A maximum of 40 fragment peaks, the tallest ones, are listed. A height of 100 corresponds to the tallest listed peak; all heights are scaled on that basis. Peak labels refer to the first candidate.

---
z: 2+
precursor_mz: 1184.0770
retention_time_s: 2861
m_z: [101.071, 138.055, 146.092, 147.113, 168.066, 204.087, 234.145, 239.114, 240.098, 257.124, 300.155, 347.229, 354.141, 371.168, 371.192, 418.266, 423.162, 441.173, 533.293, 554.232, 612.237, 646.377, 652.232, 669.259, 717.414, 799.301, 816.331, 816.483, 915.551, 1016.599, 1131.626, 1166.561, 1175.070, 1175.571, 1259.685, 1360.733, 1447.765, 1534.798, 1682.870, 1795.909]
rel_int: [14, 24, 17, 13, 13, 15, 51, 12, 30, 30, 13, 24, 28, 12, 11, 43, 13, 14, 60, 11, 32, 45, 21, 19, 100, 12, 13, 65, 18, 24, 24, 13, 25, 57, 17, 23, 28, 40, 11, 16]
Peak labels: 147.113 y1 +K | 234.145 y2 +S | 347.229 y3 +L | 418.266 y4 +A | 533.293 y5 +D | 646.377 y6 +L | 717.414 y7 +A | 816.483 y8 +V | 915.551 y9 +V | 1016.599 y10 +T | 1131.626 y11 +D | 1259.685 y12 +Q | 1360.733 y13 +T | 1447.765 y14 +S | 1534.798 y15 +S | 1795.909 y18 +GGF | 257.124 b2 +QQ | 371.168 b3 +N | 239.114 b2-H2O | 240.098 b2-NH3 | 354.141 b3-NH3 | 441.173 b4-NH3 | 554.232 b5-H2O | 612.237 b6-NH3 | 669.259 b7-NH3 | 816.331 b8-NH3 | 101.071 a1 | 1175.070 p-H2O^2 | 1175.571 p-NH3^2 | 300.155 int(ALD) | 371.192 int(ALDA)
Putative peptide: QQNSNGGFSSTQDTVVALDALSK (confident)
Elemental formula: C98H159N29O39 | Calculated monoisotopic mass: 2366.1350 Da | Precursor error: +1.9 ppm | Share of listed intensity explained: 87%

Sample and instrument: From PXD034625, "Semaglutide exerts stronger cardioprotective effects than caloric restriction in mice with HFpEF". Sampled organism(s): Mus musculus. Recorded for this sample: material: blood plasma. Proteins were cut into peptides with trypsin. Fragmentation mode: HCD.